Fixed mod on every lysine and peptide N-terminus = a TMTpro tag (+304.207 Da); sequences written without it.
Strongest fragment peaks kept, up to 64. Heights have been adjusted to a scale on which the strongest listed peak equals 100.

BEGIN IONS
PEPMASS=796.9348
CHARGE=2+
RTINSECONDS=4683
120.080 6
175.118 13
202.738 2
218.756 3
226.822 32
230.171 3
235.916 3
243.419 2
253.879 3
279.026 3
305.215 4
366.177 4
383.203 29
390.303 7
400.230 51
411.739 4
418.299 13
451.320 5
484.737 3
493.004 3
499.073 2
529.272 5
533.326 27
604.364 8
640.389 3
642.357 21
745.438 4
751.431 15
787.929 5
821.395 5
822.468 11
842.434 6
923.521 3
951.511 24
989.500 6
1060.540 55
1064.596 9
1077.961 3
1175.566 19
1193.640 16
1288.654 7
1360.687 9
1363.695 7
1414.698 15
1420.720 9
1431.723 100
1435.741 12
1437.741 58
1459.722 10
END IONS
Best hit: LDAFAELEPQR
Probability correct: 0.99
Alternative assignments: none close
Mods: only the fixed ones
Monoisotopic mass: 1591.8531 Da
Explained intensity: 53%
Bond coverage: 9 of 10
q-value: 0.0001
Measured neutral mass: 1591.855 Da
Stretches of unproven order: P9-Q10
Peaks accounted for: 175.12 = y1; 400.23 = y3; 529.27 = y4; 642.36 = y5; 842.43 = y7; 989.50 = y8; 1060.54 = y9; 1175.57 = y10; 418.30 = b1; 533.33 = b2; 604.36 = b3; 751.43 = b4; 822.47 = b5; 951.51 = b6; 1064.60 = b7; 1193.64 = b8; 383.20 = y3-17; 390.30 = a1; 923.52 = a6; 787.93 = p-18(2+); 120.08 = imm. F; 305.22 = intact tag

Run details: The digest was prepared with trypsin. Measurements were performed with Orbitrap Fusion Lumos as the instrument.